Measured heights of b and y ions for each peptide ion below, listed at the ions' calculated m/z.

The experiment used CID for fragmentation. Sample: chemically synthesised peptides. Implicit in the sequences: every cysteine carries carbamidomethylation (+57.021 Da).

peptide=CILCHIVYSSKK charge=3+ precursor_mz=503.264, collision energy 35
147.113	24	y1
225.140	12	y4^2
274.122	147	b2
275.208	39	y2
306.671	29	y5^2
342.651	74	b5^2
356.205	39	y6^2
362.240	23	y3
387.206	46	b3
399.193	179	b6^2
412.747	97	y7^2
448.728	77	b7^2
449.272	114	y4
481.277	153	y8^2
530.259	86	b8^2
547.237	18	b4
561.292	127	y9^2
573.775	14	b9^2
612.335	263	y5
617.834	999	y10^2
674.376	81	y11^2
681.339	62	b11^2
684.296	121	b5
711.404	258	y6
797.380	36	b6
824.488	34	y7
896.448	31	b7
961.547	25	y8
1059.511	20	b8
1121.577	1	y9
1146.543	4	b9
1233.575	7	b10
1234.661	5	y10

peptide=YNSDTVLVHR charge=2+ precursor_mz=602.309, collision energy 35
175.119	97	y1
278.114	432	b2
312.178	705	y2
312.203	705	y5^2
362.727	33	y6^2
365.146	93	b3
411.246	593	y3
420.240	32	y7^2
463.756	551	y8^2
480.173	225	b4
515.254	10	b9^2
520.778	373	y9^2
524.330	963	y4
581.220	138	b5
623.399	374	y5
680.289	130	b6
724.446	639	y6
793.373	94	b7
839.473	328	y7
892.441	133	b8
926.505	999	y8
1029.500	168	b9
1040.548	52	y9

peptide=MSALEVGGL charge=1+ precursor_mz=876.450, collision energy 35
246.145	1	y3
290.117	32	b3
345.213	51	y4
403.201	38	b4
474.256	123	y5
532.244	373	b5
587.340	101	y6
631.312	999	b6
658.377	97	y7
688.333	444	b7
745.355	495	b8
745.409	495	y8

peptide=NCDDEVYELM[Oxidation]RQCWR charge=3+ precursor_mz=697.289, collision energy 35
261.118	5	y3^2
275.081	79	b2
325.147	4	y4^2
361.198	20	y2
390.108	16	b3
403.198	26	y5^2
476.716	42	y6^2
505.135	35	b4
521.229	32	y3
533.258	66	y7^2
597.779	128	y8^2
634.177	29	b5
679.311	702	y9^2
721.290	14	b11^2
728.845	187	y10^2
733.246	34	b6
793.366	157	y11^2
805.389	150	y5
850.880	267	y12^2
896.309	6	b7
908.393	999	y13^2
952.424	53	y6
958.374	16	b14^2
988.408	80	y14^2
1025.352	6	b8
1065.508	6	y7
1138.436	1	b9
1194.551	5	y8
1285.471	2	b10

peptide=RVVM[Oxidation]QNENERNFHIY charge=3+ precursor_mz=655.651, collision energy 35
256.177	2	b2
290.150	2	y4^2
295.165	73	y2
347.171	1	y5^2
355.245	12	b3
372.695	9	b6^2
425.222	13	y6^2
432.224	23	y3
437.216	13	b7^2
489.743	5	y7^2
502.281	13	b4
546.765	29	y8^2
579.293	7	y4
611.286	13	y9^2
630.339	14	b5
636.809	18	b10^2
668.307	3	y10^2
693.831	70	b11^2
732.337	4	y11^2
744.382	19	b6
767.365	553	b12^2
805.854	11	y12^2
835.894	999	b13^2
849.437	7	y6
855.389	5	y13^2
873.425	27	b7
892.436	55	b14^2
904.923	10	y14^2
978.479	6	y7
987.468	3	b8
1092.522	8	y8
1116.510	15	b9
1221.565	1	y9
1335.608	1	y10
1533.723	1	b12
1610.702	1	y12

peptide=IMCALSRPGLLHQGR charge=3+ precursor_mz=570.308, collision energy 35
175.119	10	y1
180.603	1	y3^2
232.140	9	y2
245.132	41	b2
249.133	9	y4^2
305.675	3	y5^2
360.199	23	y3
362.217	3	y6^2
405.162	57	b3
416.712	7	b7^2
439.254	23	y8^2
465.238	6	b8^2
476.200	25	b4
493.749	14	b9^2
497.258	33	y4
517.304	69	y9^2
550.291	29	b10^2
560.820	398	y10^2
589.284	14	b5
606.833	16	b11^2
610.342	22	y5
617.362	168	y11^2
652.881	292	y12^2
675.363	13	b12^2
676.316	26	b6
723.426	6	y6
732.896	999	y13^2
739.392	22	b13^2
767.903	37	b14^2
780.448	9	y7
798.417	129	y14^2
832.417	12	b7
877.500	32	y8
929.470	2	b8
986.491	3	b9
1099.575	3	b10
1120.633	1	y10
1212.659	3	b11

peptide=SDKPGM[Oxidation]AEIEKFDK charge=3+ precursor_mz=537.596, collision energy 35
166.084	3	b3^2
203.066	28	b2
205.108	6	y3^2
243.121	17	b5^2
262.140	28	y2
269.155	36	y4^2
316.639	26	b6^2
331.161	42	b3
352.158	22	b7^2
390.219	98	y6^2
409.208	92	y3
416.679	49	b8^2
428.214	41	b4
454.740	47	y7^2
485.235	36	b5
490.258	37	y8^2
563.776	31	y9^2
592.287	60	y10^2
632.271	136	b6
640.813	999	y11^2
666.346	138	y5
675.324	87	b12^2
703.308	47	b7
704.861	207	y12^2
732.837	299	b13^2
762.374	52	y13^2
779.430	112	y6
832.351	115	b8
908.472	32	y7
945.435	40	b9
979.509	12	y8
1074.477	16	b10
1183.566	2	y10

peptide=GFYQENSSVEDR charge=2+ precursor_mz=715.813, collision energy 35
205.097	3	b2
290.146	204	y2
368.160	112	b3
419.188	564	y3
468.207	13	y8^2
496.219	98	b4
518.257	208	y4
532.236	191	y9^2
605.289	623	y5
613.768	999	y10^2
625.262	264	b5
687.302	23	y11^2
692.321	378	y6
739.305	108	b6
806.364	613	y7
826.337	141	b7
913.369	58	b8
935.406	554	y8
1012.437	222	b9
1063.465	291	y9
1141.480	143	b10
1226.528	57	y10
1256.507	55	b11

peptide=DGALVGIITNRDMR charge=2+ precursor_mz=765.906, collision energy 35
244.093	17	b3
306.159	565	y2
357.177	17	b4
421.186	20	y3
453.235	3	y7^2
456.245	7	b5
509.777	7	y8^2
513.267	9	b6
538.287	12	y9^2
577.287	5	y4
587.822	9	y10^2
613.330	2	b12^2
626.351	9	b7
644.364	12	y11^2
678.851	4	b13^2
679.882	7	y12^2
691.330	9	y5
708.393	999	y13^2
739.435	5	b8
792.378	12	y6
840.483	2	b9
905.462	15	y7
954.525	2	b10
1018.546	5	y8
1075.568	22	y9
1110.627	297	b11
1174.636	5	y10
1225.654	925	b12
1287.720	2	y11
1356.694	30	b13
1358.757	2	y12
1415.779	1	y13

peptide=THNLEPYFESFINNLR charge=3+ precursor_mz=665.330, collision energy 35
239.114	19	b2
258.648	2	y4^2
288.203	110	y2
315.190	19	y5^2
346.672	32	b6^2
353.157	5	b3
388.724	71	y6^2
402.246	143	y3
428.203	49	b7^2
432.240	111	y7^2
466.241	30	b4
496.762	72	y8^2
501.738	422	b8^2
516.289	779	y4
566.259	332	b9^2
570.296	85	y9^2
595.283	332	b5
609.775	541	b10^2
629.373	999	y5
651.828	36	y10^2
683.309	474	b11^2
692.336	64	b6
700.354	196	y11^2
764.875	9	y12^2
776.441	293	y6
796.873	273	b13^2
855.400	329	b7
863.473	336	y7
992.516	116	y8
1002.468	111	b8
1131.510	83	b9
1139.584	23	y9
1218.543	55	b10
1302.648	1	y10
1365.611	29	b11
1399.700	3	y11
1478.695	1	b12

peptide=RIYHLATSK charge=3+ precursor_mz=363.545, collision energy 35
117.576	1	y2^2
147.113	86	y1
168.100	1	y3^2
203.618	3	y4^2
217.132	15	b3^2
234.145	77	y2
260.160	132	y5^2
270.192	34	b2
285.661	999	b4^2
328.690	192	y6^2
335.193	219	y3
342.203	579	b5^2
377.722	271	b6^2
406.230	769	y4
410.222	11	y7^2
428.245	158	b7^2
433.256	488	b3
466.764	17	y8^2
471.761	110	b8^2
519.314	562	y5
570.315	696	b4
656.373	11	y6
683.399	35	b5
754.436	34	b6
819.436	6	y7
855.484	1	b7
932.520	1	y8